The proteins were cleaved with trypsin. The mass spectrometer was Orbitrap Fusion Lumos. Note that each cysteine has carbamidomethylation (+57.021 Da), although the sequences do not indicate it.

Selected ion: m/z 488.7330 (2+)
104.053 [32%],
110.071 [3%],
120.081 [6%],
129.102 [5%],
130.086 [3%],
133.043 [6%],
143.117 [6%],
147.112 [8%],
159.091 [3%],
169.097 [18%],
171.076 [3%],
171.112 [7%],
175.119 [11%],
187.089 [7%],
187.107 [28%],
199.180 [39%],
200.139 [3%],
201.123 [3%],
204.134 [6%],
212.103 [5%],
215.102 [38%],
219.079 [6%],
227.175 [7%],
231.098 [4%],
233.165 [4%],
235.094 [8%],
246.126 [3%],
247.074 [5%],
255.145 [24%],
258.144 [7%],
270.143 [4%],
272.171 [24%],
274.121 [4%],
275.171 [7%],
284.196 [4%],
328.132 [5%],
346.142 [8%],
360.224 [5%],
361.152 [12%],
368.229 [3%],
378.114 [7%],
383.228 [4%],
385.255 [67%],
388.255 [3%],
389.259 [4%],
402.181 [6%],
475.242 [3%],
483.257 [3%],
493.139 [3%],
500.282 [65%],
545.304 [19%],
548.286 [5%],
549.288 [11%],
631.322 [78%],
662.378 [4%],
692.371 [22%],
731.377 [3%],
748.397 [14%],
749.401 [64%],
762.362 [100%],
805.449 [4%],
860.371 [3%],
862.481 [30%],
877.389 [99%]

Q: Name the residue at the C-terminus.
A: Arginine, written R.

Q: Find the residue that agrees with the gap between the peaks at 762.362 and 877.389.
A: The difference is 115.027, which corresponds to aspartate (D), residue mass 115.027.

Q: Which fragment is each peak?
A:
Imm-M	104.053
y1	175.119
a2	187.107
b2	215.102
int(DM-CO)	219.079
int(DM)	247.074
y2-NH3	255.145
y2	272.171
b3-H2O	328.132
b3	346.142
y3-NH3	368.229
int(DMM)	378.114
y3	385.255
y4-NH3	483.257
int(DMMD)	493.139
y4	500.282
y5	631.322
y6	762.362
y7	877.389

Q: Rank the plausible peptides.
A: VDMMDLPR [very high, 99%]

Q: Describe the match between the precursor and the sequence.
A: theoretical_mz=488.7332; error=-0.3 ppm.